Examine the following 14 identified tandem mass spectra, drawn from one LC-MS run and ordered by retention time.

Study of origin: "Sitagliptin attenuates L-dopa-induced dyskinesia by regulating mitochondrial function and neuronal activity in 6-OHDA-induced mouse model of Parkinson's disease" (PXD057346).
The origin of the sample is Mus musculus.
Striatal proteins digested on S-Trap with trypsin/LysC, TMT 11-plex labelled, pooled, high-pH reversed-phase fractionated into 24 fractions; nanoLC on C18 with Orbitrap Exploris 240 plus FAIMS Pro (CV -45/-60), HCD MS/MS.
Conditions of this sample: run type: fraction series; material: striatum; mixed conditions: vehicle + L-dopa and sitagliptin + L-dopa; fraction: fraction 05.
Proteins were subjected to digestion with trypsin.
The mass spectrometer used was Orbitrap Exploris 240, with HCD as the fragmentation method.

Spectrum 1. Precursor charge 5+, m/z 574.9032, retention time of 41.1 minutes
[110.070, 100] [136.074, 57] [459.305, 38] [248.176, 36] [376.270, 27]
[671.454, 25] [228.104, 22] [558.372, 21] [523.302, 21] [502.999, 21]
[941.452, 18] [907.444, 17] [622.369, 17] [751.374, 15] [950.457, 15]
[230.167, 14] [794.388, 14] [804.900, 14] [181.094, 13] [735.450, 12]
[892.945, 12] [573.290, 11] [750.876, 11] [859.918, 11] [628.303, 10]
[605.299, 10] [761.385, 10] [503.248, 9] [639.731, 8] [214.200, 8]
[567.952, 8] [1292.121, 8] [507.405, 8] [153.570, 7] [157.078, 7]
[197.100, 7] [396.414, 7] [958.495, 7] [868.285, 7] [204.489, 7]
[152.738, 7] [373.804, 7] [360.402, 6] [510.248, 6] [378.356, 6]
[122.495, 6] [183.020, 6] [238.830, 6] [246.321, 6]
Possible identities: {"(tmt)-YQLSIHEREDSPQSHVLVM(ox)K(tmt)": "high"}
Backbone bonds with an ion: 7 of 19 | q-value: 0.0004 | Source protein: Sodium/potassium-transporting ATPase subunit alpha-2 (Atp1a2, Q6PIE5)
Fragment assignments:
* 110.070 = imm H
* 136.074 = imm Y
* 230.167 = tag ion
* 376.270 = y(1)
* 459.305 = y(2)-CH4SO
* 523.302 = y(2)
* 558.372 = y(3)-CH4SO
* 622.369 = y(3)
* 671.454 = y(4)-CH4SO
* 735.450 = y(4)
* 750.876 = b(10)++
* 751.374 = b(10)++ iso1
* 794.388 = b(11)++
* 941.452 = b(14)-H2O++
* 950.457 = b(14)++

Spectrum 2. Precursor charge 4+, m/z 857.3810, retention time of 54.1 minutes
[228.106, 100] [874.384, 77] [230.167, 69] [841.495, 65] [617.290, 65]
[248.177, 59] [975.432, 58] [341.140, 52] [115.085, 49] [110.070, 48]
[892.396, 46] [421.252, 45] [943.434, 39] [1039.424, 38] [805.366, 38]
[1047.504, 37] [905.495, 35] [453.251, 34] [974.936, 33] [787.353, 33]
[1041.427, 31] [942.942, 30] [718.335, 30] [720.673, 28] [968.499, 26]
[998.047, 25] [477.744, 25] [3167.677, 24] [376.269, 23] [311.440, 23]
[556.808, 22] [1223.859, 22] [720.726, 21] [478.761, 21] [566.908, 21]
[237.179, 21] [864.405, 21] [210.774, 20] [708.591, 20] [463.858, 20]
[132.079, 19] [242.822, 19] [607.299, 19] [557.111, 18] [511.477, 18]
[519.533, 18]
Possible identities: {"(tmt)-EEETSSM(ox)VPQDPEDELETDDPEM(ox)K(tmt)R": "high"}
Backbone bonds with an ion: 7 of 24 | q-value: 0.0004 | Source protein: Calcium/calmodulin-dependent protein kinase type IV (Camk4, P08414)
Fragment assignments:
* 230.167 = tag ion
* 341.140 = internal PQD
* 421.252 = y(5)-CH4SO++
* 453.251 = y(5)++
* 617.290 = b(3)
* 718.335 = b(4)
* 787.353 = b(5)-H2O
* 805.366 = b(5)
* 841.495 = y(5)-CH4SO
* 864.405 = a(6)
* 874.384 = b(6)-H2O
* 892.396 = b(6)
* 905.495 = y(5)
* 942.942 = y(14)-CH4SO++
* 974.936 = y(14)++
* 975.432 = b(7)-CH4SO
* 1039.424 = b(7)

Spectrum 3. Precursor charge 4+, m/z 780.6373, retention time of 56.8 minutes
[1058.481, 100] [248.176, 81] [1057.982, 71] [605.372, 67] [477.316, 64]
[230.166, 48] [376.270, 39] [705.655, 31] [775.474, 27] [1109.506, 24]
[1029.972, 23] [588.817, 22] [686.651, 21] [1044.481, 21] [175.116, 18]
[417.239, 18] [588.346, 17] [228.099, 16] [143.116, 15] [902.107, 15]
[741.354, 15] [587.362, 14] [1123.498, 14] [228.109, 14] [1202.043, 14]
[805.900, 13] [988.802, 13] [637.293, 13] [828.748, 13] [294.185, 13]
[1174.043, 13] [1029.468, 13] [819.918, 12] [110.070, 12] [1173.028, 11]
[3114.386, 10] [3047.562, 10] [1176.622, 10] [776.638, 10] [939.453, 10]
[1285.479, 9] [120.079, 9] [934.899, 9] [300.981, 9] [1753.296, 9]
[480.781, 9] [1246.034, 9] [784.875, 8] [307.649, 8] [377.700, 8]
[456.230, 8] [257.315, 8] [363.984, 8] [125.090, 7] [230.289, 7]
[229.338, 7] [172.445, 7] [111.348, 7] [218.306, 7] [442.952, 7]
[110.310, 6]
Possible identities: {"(tmt)-YEDNK(tmt)GSNDSIFDSEAK(tmt)DLER": "high"}
Backbone bonds with an ion: 7 of 20 | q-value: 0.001 | Source protein: Cytoplasmic phosphatidylinositol transfer protein 1 (Pitpnc1, Q8K4R4)
Fragment assignments:
* 120.079 = imm F
* 175.116 = y(1)
* 230.166 = tag ion
* 417.239 = y(3)
* 480.781 = y(6)++
* 588.817 = y(8)++
* 637.293 = b(3)
* 741.354 = b(9)++
* 784.875 = b(10)++
* 819.918 = y(12)++
* 1176.622 = y(8)

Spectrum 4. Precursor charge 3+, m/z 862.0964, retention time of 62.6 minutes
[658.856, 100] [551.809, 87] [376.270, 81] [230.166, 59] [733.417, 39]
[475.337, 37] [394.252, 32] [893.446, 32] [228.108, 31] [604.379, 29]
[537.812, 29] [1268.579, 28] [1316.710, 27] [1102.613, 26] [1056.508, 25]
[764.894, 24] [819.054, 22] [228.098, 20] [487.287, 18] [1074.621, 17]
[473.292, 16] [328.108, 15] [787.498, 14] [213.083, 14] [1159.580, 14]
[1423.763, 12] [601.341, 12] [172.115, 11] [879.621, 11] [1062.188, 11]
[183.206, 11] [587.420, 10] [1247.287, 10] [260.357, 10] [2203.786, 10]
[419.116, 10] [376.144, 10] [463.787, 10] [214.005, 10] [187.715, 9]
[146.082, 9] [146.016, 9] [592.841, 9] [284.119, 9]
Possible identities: {"(tmt)-K(tmt)AEWEVDPDYC(cam)EEVK(tmt)": "very high"}
Backbone bonds with an ion: 12 of 14 | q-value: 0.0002 | Source protein: Extracellular serine/threonine protein kinase FAM20C (Fam20c, Q5MJS3)
Fragment assignments:
* 213.083 = internal DP
* 230.166 = tag ion
* 328.108 = internal DPD
* 376.144 = internal PDY
* 376.270 = y(1)
* 394.252 = b(3)++
* 419.116 = internal C(cam)EE
* 475.337 = y(2)
* 487.287 = b(4)++
* 551.809 = b(5)++
* 587.420 = b(1)
* 601.341 = b(6)++
* 604.379 = y(3)
* 658.856 = b(7)++
* 733.417 = y(4)
* 764.894 = b(9)++
* 787.498 = b(3)
* 893.446 = y(5)
* 1056.508 = y(6)
* 1074.621 = a(5)
* 1102.613 = b(5)
* 1268.579 = y(8)
* 1316.710 = b(7)

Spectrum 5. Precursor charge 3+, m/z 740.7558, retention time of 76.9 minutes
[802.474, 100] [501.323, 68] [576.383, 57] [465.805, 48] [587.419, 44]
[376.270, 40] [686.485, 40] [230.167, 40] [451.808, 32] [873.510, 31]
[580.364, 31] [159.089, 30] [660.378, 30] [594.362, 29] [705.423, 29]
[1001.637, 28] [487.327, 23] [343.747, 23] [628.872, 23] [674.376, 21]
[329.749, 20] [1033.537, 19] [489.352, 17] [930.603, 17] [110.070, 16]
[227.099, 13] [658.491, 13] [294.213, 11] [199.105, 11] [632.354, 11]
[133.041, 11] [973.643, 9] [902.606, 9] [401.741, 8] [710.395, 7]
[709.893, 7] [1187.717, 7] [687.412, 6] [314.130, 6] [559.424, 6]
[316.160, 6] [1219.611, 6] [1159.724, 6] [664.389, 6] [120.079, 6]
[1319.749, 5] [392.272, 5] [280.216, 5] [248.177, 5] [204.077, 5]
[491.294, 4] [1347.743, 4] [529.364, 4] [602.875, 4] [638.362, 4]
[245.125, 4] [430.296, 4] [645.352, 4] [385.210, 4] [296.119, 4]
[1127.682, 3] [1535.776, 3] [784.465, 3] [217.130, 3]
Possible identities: {"(tmt)-K(tmt)VPFAWC(cam)APESLK(tmt)": "very high"}
Backbone bonds with an ion: 12 of 12 | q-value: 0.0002 | Source protein: Activated CDC42 kinase 1 (Tnk2, O54967)
Fragment assignments:
* 120.079 = imm F
* 133.041 = imm C(cam)
* 159.089 = imm W
* 199.105 = internal PE-CO
* 217.130 = internal PF-CO
* 227.099 = internal PE
* 230.167 = tag ion
* 245.125 = internal PF
* 294.213 = b(1)++
* 296.119 = internal PES-H2O
* 314.130 = internal PES
* 316.160 = internal PFA
* 343.747 = b(2)++
* 376.270 = y(1)
* 392.272 = b(3)++
* 401.741 = y(5)++
* 465.805 = b(4)++
* 489.352 = y(2)
* 501.323 = b(5)++
* 559.424 = a(1)
* 576.383 = y(3)
* 587.419 = b(1)
* 594.362 = b(6)++
* 658.491 = a(2)
* 674.376 = b(7)++
* 686.485 = b(2)
* 687.412 = y(4)-H2O
* 705.423 = y(4)
* 709.893 = b(8)++
* 710.395 = b(8)++ iso1
* 784.465 = y(5)-H2O
* 802.474 = y(5)
* 873.510 = y(6)
* 902.606 = a(4)
* 930.603 = b(4)
* 973.643 = a(5)
* 1001.637 = b(5)
* 1033.537 = y(7)
* 1159.724 = a(6)
* 1187.717 = b(6)
* 1219.611 = y(8)
* 1319.749 = a(7)
* 1347.743 = b(7)

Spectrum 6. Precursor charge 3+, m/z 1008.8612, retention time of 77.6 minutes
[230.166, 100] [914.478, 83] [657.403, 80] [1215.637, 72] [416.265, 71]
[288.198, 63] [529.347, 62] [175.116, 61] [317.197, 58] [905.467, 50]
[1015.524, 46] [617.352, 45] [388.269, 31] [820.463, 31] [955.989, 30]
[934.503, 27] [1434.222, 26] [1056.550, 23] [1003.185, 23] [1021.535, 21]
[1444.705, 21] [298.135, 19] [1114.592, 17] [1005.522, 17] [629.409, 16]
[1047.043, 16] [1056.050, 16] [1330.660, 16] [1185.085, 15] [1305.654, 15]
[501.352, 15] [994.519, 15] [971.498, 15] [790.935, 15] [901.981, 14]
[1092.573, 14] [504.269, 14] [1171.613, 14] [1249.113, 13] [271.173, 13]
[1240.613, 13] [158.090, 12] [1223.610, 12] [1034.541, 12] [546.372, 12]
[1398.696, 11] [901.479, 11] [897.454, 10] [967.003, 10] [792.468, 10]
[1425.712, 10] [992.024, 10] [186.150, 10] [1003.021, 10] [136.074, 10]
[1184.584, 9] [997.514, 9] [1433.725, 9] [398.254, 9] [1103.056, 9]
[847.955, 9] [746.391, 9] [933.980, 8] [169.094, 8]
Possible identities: {"(tmt)-SVLQYNSAMK(tmt)NDTVTPAELSELR": "very high"}
Backbone bonds with an ion: 20 of 22 | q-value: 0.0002 | Source protein: Phosphatidylinositol 4-kinase alpha (Pi4ka, E9Q3L2)
Fragment assignments:
* 136.074 = imm Y
* 158.090 = y(1)-NH3
* 169.094 = internal PA
* 175.116 = y(1)
* 230.166 = tag ion
* 271.173 = y(2)-NH3
* 288.198 = y(2)
* 298.135 = internal PAE
* 317.197 = b(1)
* 388.269 = a(2)
* 398.254 = b(2)-H2O
* 416.265 = b(2)
* 501.352 = a(3)
* 504.269 = y(4)
* 529.347 = b(3)
* 617.352 = y(5)
* 629.409 = a(4)
* 657.403 = b(4)
* 746.391 = y(6)
* 790.935 = b(10)++
* 792.468 = a(5)
* 820.463 = b(5)
* 847.955 = b(11)++
* 897.454 = y(8)-NH3
* 901.479 = y(14)++
* 901.981 = y(14)++ iso1
* 905.467 = b(12)++
* 914.478 = y(8)
* 934.503 = b(6)
* 955.989 = b(13)++
* 967.003 = y(15)++
* 997.514 = y(9)-H2O
* 1003.185 = parent-NH3+++
* 1005.522 = b(14)++
* 1015.524 = y(9)
* 1021.535 = b(7)
* 1047.043 = b(15)-H2O++
* 1056.050 = b(15)++
* 1056.550 = b(15)++ iso1
* 1092.573 = b(8)
* 1103.056 = y(18)++
* 1114.592 = y(10)
* 1184.584 = y(19)++
* 1185.085 = y(19)++ iso1
* 1215.637 = y(11)
* 1223.610 = b(9)
* 1330.660 = y(12)
* 1444.705 = y(13)

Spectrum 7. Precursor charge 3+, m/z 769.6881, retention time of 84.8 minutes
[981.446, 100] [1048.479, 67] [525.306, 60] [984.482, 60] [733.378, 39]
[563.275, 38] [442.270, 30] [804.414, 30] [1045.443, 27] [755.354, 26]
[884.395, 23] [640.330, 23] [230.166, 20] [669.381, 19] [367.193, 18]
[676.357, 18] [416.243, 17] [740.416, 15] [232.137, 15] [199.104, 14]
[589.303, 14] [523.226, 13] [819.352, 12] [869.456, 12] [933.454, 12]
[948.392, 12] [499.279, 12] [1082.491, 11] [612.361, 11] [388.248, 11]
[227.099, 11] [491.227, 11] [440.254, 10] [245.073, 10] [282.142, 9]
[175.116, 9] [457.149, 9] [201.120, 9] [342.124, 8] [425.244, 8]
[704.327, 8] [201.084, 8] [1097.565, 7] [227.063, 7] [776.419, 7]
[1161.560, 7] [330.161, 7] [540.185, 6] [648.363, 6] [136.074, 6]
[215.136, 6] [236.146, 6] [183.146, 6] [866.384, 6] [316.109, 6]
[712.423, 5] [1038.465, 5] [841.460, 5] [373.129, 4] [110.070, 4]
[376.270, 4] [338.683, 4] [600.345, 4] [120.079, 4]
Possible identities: {"(tmt)-WM(ox)LGAEDLTPEDDM(ox)PIGR": "very high"}
Backbone bonds with an ion: 16 of 17 | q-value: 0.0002 | Source protein: Receptor-type tyrosine-protein phosphatase delta (Ptprd, Q64487)
Fragment assignments:
* 175.116 = y(1)
* 230.166 = tag ion
* 232.137 = y(2)
* 316.109 = internal AED
* 330.161 = internal DLT
* 342.124 = internal PED
* 373.129 = internal GAED
* 388.248 = a(1)
* 416.243 = b(1)
* 425.244 = y(4)-NH3
* 442.270 = y(4)
* 457.149 = internal PEDD
* 491.227 = y(9)-CH4SO++
* 499.279 = b(2)-CH4SO
* 523.226 = y(9)++
* 525.306 = y(5)-CH4SO
* 563.275 = b(2)
* 589.303 = y(5)
* 612.361 = b(3)-CH4SO
* 640.330 = y(6)-CH4SO
* 648.363 = a(3)
* 669.381 = b(4)-CH4SO
* 676.357 = b(3)
* 704.327 = y(6)
* 733.378 = b(4)
* 740.416 = b(5)-CH4SO
* 755.354 = y(7)-CH4SO
* 776.419 = a(5)
* 804.414 = b(5)
* 819.352 = y(7)
* 869.456 = b(6)-CH4SO
* 884.395 = y(8)-CH4SO
* 933.454 = b(6)
* 948.392 = y(8)
* 981.446 = y(9)-CH4SO
* 984.482 = b(7)-CH4SO
* 1045.443 = y(9)
* 1048.479 = b(7)
* 1082.491 = y(10)-CH4SO
* 1097.565 = b(8)-CH4SO
* 1161.560 = b(8)

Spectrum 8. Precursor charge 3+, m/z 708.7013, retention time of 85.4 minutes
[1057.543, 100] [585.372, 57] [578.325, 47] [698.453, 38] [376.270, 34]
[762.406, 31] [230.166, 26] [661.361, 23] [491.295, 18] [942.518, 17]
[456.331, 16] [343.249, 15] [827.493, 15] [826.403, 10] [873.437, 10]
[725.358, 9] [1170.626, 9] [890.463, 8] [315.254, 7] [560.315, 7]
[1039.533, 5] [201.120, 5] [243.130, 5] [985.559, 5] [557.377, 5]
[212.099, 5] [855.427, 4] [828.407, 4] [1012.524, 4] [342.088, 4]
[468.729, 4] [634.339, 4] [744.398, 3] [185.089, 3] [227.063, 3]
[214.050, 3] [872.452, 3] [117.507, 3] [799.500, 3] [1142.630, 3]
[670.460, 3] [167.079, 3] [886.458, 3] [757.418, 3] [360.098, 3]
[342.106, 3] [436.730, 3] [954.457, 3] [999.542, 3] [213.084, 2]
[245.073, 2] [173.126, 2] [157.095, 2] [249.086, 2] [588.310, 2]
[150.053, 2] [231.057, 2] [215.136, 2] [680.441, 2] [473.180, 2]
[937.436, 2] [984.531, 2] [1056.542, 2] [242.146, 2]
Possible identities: {"(tmt)-ILELEDDIQTM(ox)SDK(tmt)": "very high"}
Backbone bonds with an ion: 13 of 13 | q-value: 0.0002 | Source protein: Calcium-binding and coiled-coil domain-containing protein 1 (Calcoco1, Q8CGU1)
Fragment assignments:
* 215.136 = internal LE-CO
* 227.063 = internal ED-H2O
* 230.166 = tag ion
* 231.057 = internal DD
* 242.146 = internal IQ
* 243.130 = internal LE
* 245.073 = internal ED
* 249.086 = internal TM(ox)
* 315.254 = a(1)
* 342.088 = internal EDD-H2O
* 343.249 = b(1)
* 360.098 = internal EDD
* 376.270 = y(1)
* 456.331 = b(2)
* 468.729 = y(6)-H2O++
* 473.180 = internal LEDD
* 491.295 = y(2)
* 557.377 = a(3)
* 560.315 = y(3)-H2O
* 578.325 = y(3)
* 585.372 = b(3)
* 661.361 = y(4)-CH4SO
* 670.460 = a(4)
* 680.441 = b(4)-H2O
* 698.453 = b(4)
* 725.358 = y(4)
* 762.406 = y(5)-CH4SO
* 799.500 = a(5)
* 826.403 = y(5)
* 827.493 = b(5)
* 890.463 = y(6)-CH4SO
* 937.436 = y(6)-NH3
* 942.518 = b(6)
* 954.457 = y(6)
* 1039.533 = b(7)-H2O
* 1057.543 = b(7)
* 1142.630 = a(8)
* 1170.626 = b(8)

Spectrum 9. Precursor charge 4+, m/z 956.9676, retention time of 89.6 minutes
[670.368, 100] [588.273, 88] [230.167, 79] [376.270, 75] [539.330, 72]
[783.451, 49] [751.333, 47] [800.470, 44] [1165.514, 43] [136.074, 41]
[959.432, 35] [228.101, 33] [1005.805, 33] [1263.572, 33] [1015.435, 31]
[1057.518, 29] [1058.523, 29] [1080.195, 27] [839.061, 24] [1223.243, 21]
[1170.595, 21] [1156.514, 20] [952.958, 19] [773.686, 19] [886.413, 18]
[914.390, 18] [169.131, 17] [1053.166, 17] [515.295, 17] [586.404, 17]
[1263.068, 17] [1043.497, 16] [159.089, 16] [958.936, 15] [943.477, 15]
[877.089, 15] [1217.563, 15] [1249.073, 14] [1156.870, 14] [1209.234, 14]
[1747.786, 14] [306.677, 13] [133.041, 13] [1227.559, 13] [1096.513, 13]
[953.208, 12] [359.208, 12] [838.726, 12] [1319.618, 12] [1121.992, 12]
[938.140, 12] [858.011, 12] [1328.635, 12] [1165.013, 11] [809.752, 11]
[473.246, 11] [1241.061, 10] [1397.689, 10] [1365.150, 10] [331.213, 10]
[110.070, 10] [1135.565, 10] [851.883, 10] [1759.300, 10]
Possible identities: {"(tmt)-ENDYYTPTGEFRVDREGSPVLLNC(cam)LMYK(tmt)": "high"}
Backbone bonds with an ion: 15 of 27 | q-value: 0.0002 | Source protein: Dolichyl-diphosphooligosaccharide--protein glycosyltransferase subunit STT3A (Stt3a, P46978)
Fragment assignments:
* 133.041 = imm C(cam)
* 136.074 = imm Y
* 230.167 = tag ion
* 331.213 = a(1)
* 359.208 = b(1)
* 376.270 = y(1)
* 473.246 = b(2)
* 539.330 = y(2)
* 588.273 = b(3)
* 670.368 = y(3)
* 751.333 = b(4)
* 783.451 = y(4)
* 851.883 = b(12)++
* 914.390 = b(5)
* 943.477 = y(5)
* 958.936 = b(14)++
* 959.432 = b(14)++ iso1
* 1015.435 = b(6)
* 1057.518 = y(6)
* 1058.523 = y(6) iso1
* 1165.013 = b(18)-NH3++
* 1170.595 = y(7)
* 1263.068 = b(20)-NH3++
* 1263.572 = b(20)-NH3++ iso1
* 1319.618 = b(21)-NH3++

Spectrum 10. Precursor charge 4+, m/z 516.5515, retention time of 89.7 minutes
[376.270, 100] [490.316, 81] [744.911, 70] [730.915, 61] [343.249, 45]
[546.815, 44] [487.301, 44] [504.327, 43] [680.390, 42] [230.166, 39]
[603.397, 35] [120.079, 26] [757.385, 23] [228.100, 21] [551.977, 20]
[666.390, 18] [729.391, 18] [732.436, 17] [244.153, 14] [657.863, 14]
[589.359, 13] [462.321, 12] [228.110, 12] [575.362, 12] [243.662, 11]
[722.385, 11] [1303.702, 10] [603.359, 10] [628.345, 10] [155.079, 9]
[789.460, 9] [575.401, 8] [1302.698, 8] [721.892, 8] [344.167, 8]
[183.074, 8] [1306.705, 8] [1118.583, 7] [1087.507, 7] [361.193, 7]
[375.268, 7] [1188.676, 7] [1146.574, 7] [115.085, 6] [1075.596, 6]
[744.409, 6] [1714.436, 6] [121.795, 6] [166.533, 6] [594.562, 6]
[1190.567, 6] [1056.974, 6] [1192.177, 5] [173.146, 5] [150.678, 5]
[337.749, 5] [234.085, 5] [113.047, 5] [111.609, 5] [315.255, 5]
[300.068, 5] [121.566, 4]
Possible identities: {"(tmt)-LFLEGFRLPGEAQK(tmt)": "very high"}
Backbone bonds with an ion: 11 of 13 | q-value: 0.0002 | Source protein: Brefeldin A-inhibited guanine nucleotide-exchange protein 1 (Arfgef1, G3X9K3)
Fragment assignments:
* 120.079 = imm F
* 155.079 = internal PG
* 230.166 = tag ion
* 244.153 = y(2)-NH3++
* 315.255 = a(1)
* 343.249 = b(1)
* 361.193 = internal GFR
* 376.270 = y(1)
* 462.321 = a(2)
* 487.301 = y(2)-NH3
* 490.316 = b(2)
* 504.327 = y(2)
* 546.815 = b(7)++
* 575.362 = y(3)
* 575.401 = a(3)
* 603.359 = b(8)++
* 603.397 = b(3)
* 657.863 = y(10)-NH3++
* 680.390 = b(10)++
* 721.892 = y(11)-H2O++
* 722.385 = y(11)-NH3++
* 732.436 = b(4)
* 744.911 = b(11)++
* 789.460 = b(5)
* 1075.596 = b(7)-NH3
* 1188.676 = b(8)-NH3

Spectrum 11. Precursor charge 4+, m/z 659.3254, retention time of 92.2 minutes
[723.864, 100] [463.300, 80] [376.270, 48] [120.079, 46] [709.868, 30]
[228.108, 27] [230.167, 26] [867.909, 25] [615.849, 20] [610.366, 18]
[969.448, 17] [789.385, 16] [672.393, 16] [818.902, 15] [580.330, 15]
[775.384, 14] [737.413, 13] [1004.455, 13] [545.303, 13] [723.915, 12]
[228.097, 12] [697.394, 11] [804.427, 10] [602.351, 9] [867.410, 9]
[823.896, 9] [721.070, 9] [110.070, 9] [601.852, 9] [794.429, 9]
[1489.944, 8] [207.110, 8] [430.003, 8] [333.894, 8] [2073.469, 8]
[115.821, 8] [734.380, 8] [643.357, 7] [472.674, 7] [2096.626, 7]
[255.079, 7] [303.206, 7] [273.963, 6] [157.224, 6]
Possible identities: {"(tmt)-LSDLEERTAAMMSSADSFSK(tmt)": "high"}
Backbone bonds with an ion: 7 of 19 | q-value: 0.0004 | Source protein: Syntaxin-binding protein 5 (Stxbp5, Q8K400)
Fragment assignments:
* 120.079 = imm F
* 230.167 = tag ion
* 376.270 = y(1)
* 463.300 = y(2)
* 545.303 = b(3)
* 610.366 = y(3)
* 697.394 = y(4)
* 723.864 = b(11)++
* 789.385 = b(12)++
* 823.896 = b(13)-H2O++
* 867.410 = b(14)-H2O++
* 867.909 = b(14)-NH3++
* 969.448 = b(16)++
* 1004.455 = b(17)-NH3++

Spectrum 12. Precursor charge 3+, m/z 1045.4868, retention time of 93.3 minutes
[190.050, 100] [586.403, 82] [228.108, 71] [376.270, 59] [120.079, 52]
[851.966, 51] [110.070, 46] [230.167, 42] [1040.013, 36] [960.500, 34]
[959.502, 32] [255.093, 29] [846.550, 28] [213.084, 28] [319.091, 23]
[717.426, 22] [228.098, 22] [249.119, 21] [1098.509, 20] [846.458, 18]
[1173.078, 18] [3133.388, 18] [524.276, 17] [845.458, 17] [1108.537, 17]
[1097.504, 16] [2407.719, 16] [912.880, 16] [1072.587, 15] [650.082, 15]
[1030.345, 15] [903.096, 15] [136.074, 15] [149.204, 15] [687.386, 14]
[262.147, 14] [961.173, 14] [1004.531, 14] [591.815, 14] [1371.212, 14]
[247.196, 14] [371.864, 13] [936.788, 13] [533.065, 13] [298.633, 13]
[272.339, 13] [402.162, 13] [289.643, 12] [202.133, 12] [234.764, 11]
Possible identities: {"(ac)-M(ox)EFPDLGAHC(cam)SEPSC(cam)QRLDFLPLK(tmt)": "high"}
Backbone bonds with an ion: 8 of 23 | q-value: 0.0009 | Source protein: AN1-type zinc finger protein 2B (Zfand2b, Q91X58)
Fragment assignments:
* 110.070 = imm H
* 120.079 = imm F
* 190.050 = b(1)
* 230.167 = tag ion
* 255.093 = b(2)-CH4SO
* 319.091 = b(2)
* 376.270 = y(1)
* 402.162 = b(3)-CH4SO
* 586.403 = y(3)
* 846.550 = y(5)
* 851.966 = y(12)++
* 1040.013 = y(15)++
* 1108.537 = y(16)++

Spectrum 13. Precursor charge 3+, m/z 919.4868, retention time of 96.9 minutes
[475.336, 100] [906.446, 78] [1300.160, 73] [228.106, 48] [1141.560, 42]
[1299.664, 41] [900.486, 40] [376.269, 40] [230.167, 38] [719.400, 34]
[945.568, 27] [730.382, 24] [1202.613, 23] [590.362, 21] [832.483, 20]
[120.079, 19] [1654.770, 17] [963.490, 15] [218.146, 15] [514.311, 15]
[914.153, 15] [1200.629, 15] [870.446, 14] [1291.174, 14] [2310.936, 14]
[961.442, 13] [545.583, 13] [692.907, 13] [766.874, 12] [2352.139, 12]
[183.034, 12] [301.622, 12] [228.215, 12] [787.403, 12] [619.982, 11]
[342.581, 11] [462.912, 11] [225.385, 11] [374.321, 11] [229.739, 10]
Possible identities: {"(tmt)-GLNSEGLYRVSGFSDLIEDVK(tmt)": "very high"}
Backbone bonds with an ion: 10 of 20 | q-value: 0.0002 | Source protein: N-chimaerin (Chn1, Q91V57)
Fragment assignments:
* 120.079 = imm F
* 230.167 = tag ion
* 376.269 = y(1)
* 475.336 = y(2)
* 514.311 = b(3)
* 590.362 = y(3)
* 719.400 = y(4)
* 730.382 = b(5)
* 787.403 = b(6)
* 832.483 = y(5)
* 900.486 = b(7)
* 906.446 = b(15)++
* 945.568 = y(6)
* 1141.560 = b(19)++
* 1202.613 = b(9)-NH3

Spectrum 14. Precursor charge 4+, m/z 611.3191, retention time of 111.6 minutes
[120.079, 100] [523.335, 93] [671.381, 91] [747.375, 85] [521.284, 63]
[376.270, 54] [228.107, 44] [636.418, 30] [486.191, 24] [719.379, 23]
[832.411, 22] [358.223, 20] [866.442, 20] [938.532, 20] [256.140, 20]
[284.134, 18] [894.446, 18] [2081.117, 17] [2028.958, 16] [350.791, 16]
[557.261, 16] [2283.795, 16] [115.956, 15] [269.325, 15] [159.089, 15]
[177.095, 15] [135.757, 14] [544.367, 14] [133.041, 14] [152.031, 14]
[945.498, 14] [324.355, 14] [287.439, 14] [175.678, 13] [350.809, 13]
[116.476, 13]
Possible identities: {"(tmt)-QYPEFPWSDVQAEIFK(tmt)": "high"}
Backbone bonds with an ion: 7 of 15 | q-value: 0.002 | Source protein: Tubulin--tyrosine ligase-like protein 12 (Ttll12, Q3UDE2)
Fragment assignments:
* 120.079 = imm F
* 159.089 = imm W
* 256.140 = internal PW-CO
* 284.134 = internal PW
* 358.223 = b(1)
* 376.270 = y(1)
* 486.191 = internal PWSD
* 521.284 = b(2)
* 523.335 = y(2)
* 636.418 = y(3)
* 719.379 = a(4)
* 747.375 = b(4)
* 866.442 = a(5)
* 894.446 = b(5)